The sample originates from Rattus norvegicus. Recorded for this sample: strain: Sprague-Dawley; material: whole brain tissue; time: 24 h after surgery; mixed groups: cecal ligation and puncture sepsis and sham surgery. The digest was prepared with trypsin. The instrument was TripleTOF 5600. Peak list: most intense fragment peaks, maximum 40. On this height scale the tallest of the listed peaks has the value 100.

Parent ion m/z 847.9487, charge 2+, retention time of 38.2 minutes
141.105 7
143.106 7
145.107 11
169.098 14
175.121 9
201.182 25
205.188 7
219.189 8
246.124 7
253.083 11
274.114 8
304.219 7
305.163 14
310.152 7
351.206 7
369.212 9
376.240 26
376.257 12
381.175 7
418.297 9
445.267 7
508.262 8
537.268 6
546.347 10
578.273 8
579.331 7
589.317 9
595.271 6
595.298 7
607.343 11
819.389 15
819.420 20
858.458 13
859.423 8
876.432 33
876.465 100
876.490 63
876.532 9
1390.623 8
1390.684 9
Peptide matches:
#1 (+304.21)-ASGSPDPAISWFR: 0.99
Formula: C70[13C]7H115N20[15N]O22
Mass error: +5.8 ppm
Observed mass: 1693.883 Da
Order not shown by the fragments: S2-S4, P5-D6, P7-I9, W11-F12
Fragment assignments: y1 175.121; y2-NH3 305.163; PAIS internal 369.212; b1 376.257; b2-H2O 445.267; y3 508.262; y4-NH3 578.273; b4-H2O 589.317; y4 595.298; b4 607.343; b6 819.420; y7-H2O 858.458; y7 876.465